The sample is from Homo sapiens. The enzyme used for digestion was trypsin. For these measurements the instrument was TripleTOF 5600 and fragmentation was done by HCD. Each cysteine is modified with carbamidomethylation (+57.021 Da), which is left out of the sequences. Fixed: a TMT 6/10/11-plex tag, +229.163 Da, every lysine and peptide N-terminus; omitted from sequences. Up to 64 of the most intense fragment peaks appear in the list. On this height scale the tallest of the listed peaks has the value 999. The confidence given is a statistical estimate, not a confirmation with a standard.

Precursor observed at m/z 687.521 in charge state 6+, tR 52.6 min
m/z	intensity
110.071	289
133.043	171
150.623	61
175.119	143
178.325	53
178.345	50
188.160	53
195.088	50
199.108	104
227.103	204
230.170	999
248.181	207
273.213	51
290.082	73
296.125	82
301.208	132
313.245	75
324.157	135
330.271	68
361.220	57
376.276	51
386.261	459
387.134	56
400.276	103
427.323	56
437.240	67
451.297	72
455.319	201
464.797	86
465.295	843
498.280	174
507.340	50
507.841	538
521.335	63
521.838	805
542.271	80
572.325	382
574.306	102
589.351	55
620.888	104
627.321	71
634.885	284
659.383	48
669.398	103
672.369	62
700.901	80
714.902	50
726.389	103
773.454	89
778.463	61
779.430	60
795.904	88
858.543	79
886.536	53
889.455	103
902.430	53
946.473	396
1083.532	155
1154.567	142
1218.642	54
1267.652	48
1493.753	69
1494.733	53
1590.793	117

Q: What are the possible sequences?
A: AVGDKLPECEADDGCPKPPEIAHGYVEHSVR 0.99

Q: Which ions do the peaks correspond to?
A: 230.170 [intact tag] | 465.295 [b5^2+] | 521.838 [b6^2+] | 946.473 [y8] | 572.325 [b4] | 110.071 [H immonium] | 634.885 [b8^2+] | 227.103 [int. PE] | 455.319 [int. PK] | 498.280 [y4] | 133.043 [C(cam) immonium] | 1083.532 [y9] | 175.119 [y1] | 1154.567 [y10] | 324.157 [int. PPE] | 301.208 [b1] | 1590.793 [y14] | 199.108 [int. PE-CO] | 400.276 [b2] | 889.455 [y7] | 726.389 [y6] | 795.904 [y14^2+] | 542.271 [y9^2+] | 290.082 [int. EC] | 627.321 [y5] | 1493.753 [y13] | 437.240 [int. PPEI] | 672.369 [int. GCPK] | 778.463 [int. PKPPE] | 361.220 [y3] | 427.323 [int. PK-CO] | 387.134 [int. PEC] | 273.213 [a1] | 195.088 [int. HG] | 714.902 [b9^2+] | 1267.652 [y11]

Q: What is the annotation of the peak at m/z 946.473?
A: The peak at m/z 946.473 is assigned to y8, which represents the last 8 residues (GYVEHSVR), charge 1+.

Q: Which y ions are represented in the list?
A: y1, y3, y4, y5, y6, y7, y8, y9, y10, y11, y13 and y14.

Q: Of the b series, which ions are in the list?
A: b1, b2, b4, b5, b6, b8 and b9.

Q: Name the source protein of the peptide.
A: Haptoglobin (HP, P00738), residues 78 to 108.